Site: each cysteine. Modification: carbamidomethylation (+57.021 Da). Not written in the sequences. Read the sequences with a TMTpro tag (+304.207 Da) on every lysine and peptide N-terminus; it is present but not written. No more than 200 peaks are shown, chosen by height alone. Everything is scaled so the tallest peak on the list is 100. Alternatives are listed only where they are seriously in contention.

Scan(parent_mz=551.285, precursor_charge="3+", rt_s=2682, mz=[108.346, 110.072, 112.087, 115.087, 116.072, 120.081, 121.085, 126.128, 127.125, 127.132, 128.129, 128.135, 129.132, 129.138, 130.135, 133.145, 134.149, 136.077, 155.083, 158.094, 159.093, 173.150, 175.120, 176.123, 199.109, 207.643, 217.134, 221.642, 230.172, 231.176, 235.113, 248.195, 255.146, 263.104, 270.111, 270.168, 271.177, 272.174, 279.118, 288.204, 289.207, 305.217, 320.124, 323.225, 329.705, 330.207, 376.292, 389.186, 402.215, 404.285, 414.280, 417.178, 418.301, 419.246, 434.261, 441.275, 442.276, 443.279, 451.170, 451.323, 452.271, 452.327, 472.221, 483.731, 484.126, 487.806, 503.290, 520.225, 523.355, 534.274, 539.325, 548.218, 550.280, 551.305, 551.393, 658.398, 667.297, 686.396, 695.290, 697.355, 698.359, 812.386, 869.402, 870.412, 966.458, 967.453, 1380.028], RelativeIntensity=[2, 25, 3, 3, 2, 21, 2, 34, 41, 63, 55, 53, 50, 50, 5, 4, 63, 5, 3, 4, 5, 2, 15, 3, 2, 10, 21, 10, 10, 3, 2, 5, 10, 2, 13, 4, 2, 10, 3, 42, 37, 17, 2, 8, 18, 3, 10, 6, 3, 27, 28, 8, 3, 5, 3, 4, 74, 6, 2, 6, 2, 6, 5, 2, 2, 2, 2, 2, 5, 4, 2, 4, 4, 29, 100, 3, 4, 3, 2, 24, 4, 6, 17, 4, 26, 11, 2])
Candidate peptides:
  HPFPGDFMFPR (99%)
Mods: only the fixed ones
Monoisotopic mass: 1650.8302 Da
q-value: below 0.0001
From protein: Neural cell adhesion molecule L1-like protein (Chl1, P70232)
Peaks accounted for:
mz,ion
110.072,immonium H
112.087,immonium R-NH3
120.081,immonium F
121.085,immonium F M+1
126.128,reporter
127.125,reporter
127.132,reporter
128.129,reporter
128.135,reporter
129.132,reporter
129.138,reporter
130.135,reporter
133.145,reporter
134.149,reporter
155.083,internal PG
158.094,y1-NH3
175.120,y1
176.123,y1 M+1
221.642,b1^2
255.146,y2-NH3
263.104,internal DF
270.111,internal PGD
270.168,b2^2
272.174,y2
279.118,internal FM
305.217,intact tag
320.124,internal GDF
402.215,y3-NH3
414.280,a1
417.178,internal FPGD
419.246,y3
442.276,b1
443.279,b1 M+1
451.170,internal GDFM
483.731,y8^2
539.325,b2
548.218,internal PGDFM
658.398,a3
686.396,b3
695.290,internal PGDFMF
697.355,y5
698.359,y5 M+1
812.386,y6
869.402,y7
870.412,y7 M+1
966.458,y8
967.453,y8 M+1

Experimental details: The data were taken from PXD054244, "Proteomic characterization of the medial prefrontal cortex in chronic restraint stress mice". The sample was prepared from Mus musculus. The sample: material: medial prefrontal cortex. Protein digestion was performed with trypsin. Instrument used: Orbitrap Fusion Lumos.